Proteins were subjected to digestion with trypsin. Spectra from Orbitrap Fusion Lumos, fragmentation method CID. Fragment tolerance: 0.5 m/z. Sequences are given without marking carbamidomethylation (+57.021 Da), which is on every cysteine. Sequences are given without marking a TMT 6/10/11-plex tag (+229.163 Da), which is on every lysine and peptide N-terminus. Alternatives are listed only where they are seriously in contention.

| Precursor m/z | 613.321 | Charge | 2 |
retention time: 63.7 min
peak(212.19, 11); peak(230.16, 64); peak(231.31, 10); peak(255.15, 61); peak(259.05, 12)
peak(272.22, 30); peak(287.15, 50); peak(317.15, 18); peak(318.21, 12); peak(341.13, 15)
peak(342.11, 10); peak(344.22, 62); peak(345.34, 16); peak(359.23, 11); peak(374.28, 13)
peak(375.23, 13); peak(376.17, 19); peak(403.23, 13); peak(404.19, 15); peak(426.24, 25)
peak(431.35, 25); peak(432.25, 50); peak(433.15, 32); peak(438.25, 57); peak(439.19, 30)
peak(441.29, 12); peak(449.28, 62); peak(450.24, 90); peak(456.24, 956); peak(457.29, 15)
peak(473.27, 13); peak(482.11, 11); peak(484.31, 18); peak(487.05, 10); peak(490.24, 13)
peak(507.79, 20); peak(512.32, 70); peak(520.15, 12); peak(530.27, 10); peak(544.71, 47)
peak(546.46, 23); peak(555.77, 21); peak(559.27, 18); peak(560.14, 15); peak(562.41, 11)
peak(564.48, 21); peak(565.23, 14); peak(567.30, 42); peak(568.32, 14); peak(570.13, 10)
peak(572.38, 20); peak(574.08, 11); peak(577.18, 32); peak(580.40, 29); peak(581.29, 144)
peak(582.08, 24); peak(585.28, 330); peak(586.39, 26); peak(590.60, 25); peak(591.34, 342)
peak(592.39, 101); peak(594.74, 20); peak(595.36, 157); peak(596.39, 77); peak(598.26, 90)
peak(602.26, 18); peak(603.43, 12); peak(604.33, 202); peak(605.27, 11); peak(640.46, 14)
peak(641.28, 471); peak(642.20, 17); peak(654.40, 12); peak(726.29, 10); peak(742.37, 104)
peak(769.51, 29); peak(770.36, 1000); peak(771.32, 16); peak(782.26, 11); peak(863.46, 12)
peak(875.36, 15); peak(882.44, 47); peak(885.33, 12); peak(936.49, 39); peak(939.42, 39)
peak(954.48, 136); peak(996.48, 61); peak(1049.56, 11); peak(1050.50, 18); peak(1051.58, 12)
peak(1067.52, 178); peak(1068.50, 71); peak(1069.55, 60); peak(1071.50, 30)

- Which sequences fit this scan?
  GGPAEEPSPR - 0.99

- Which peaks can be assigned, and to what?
  272.22: y2
456.24: y4
585.28: y5
882.44: y8
939.42: y9
287.15: b1
344.22: b2
512.32: b4
641.28: b5
770.36: b6
954.48: b8
255.15: y2-NH3
438.25: y4-H2O
567.30: y5-H2O
936.49: b8-H2O
742.37: a6
604.33: precursor-H2O++
457.29: y4 isotope
568.32: y5-H2O isotope
586.39: y5 isotope
642.20: b5 isotope
771.32: b6 isotope

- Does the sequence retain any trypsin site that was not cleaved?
  None present.

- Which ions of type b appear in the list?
  b1, b2, b4, b5, b6 and b8.